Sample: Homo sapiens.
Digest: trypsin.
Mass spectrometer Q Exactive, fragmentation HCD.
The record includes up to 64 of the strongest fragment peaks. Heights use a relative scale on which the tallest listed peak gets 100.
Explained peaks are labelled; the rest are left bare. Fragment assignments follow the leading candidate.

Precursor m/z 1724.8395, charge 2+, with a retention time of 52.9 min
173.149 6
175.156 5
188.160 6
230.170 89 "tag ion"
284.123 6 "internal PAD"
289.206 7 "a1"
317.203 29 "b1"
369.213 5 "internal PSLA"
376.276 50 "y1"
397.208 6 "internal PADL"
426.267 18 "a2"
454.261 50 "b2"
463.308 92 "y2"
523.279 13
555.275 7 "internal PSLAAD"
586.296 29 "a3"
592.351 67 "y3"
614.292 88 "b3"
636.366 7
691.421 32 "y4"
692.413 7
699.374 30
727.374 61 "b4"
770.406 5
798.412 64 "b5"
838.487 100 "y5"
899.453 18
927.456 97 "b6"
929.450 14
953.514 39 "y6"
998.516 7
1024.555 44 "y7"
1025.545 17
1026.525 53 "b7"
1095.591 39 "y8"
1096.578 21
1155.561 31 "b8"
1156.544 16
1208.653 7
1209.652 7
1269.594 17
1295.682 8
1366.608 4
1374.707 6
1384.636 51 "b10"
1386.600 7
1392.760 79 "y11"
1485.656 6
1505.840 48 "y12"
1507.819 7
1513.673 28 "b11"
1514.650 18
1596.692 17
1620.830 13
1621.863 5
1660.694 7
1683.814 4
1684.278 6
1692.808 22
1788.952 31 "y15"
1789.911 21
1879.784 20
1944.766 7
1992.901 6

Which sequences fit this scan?
[+229.1629]-SHC[+57.0215]IAEVENDEM[+15.9949]PADLPSLAADFVESK[+229.1629]
Assignment confidence: 99%

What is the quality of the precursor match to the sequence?
Taking 1724.8363 as the calculated m/z, the error equals +1.9 ppm.

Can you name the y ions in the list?
y1, y2, y3, y4, y5, y6, y7, y8, y11, y12 and y15.

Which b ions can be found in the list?
b1, b2, b3, b4, b5, b6, b7, b8, b10 and b11.

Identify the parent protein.
Albumin (ALB, P02768), residues 311 to 337.